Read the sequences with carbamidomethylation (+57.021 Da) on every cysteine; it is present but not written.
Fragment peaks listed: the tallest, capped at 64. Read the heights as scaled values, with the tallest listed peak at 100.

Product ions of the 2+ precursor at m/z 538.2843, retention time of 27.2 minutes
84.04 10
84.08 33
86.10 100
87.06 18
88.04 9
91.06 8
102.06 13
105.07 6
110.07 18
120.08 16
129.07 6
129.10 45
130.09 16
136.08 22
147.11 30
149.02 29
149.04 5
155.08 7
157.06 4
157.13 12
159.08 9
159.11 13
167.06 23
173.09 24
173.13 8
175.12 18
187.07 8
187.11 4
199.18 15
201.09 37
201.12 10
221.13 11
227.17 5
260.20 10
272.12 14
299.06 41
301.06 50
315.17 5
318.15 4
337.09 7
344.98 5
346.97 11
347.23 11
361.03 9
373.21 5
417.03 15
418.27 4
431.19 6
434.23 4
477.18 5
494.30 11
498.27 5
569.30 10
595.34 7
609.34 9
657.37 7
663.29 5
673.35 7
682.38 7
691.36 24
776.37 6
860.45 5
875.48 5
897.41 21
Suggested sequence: AEAIGSEGTIK, very strong
Chemical formula: C45H78N12O18
Calculated mass: 1074.5557 Da
Mass error: -1.5 ppm
Share of listed intensity explained: 40%
Cleavages seen: 6 of 10
From protein: Rhodanese domain-containing protein (G4V9X4)
Neutral mass: 1074.554 Da
Matched peaks: 86.10 -> immonium L/I; 129.10 -> y1-H2O; 201.09 -> b2; 84.08 -> immonium K-NH3; 147.11 -> y1; 691.36 -> y7; 173.09 -> a2; 130.09 -> y1-NH3; 272.12 -> b3; 102.06 -> immonium E; 260.20 -> y2; 84.04 -> immonium E-H2O; 673.35 -> y7-H2O; 875.48 -> y9; 418.27 -> y4

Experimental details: Origin (species): Schistosoma mansoni. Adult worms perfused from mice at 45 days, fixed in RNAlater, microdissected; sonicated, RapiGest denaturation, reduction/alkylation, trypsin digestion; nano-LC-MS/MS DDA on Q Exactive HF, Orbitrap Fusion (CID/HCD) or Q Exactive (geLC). Sample details: material: male head; time: adult, 45 days after mouse infection; sex: male. Cleavage enzyme: trypsin.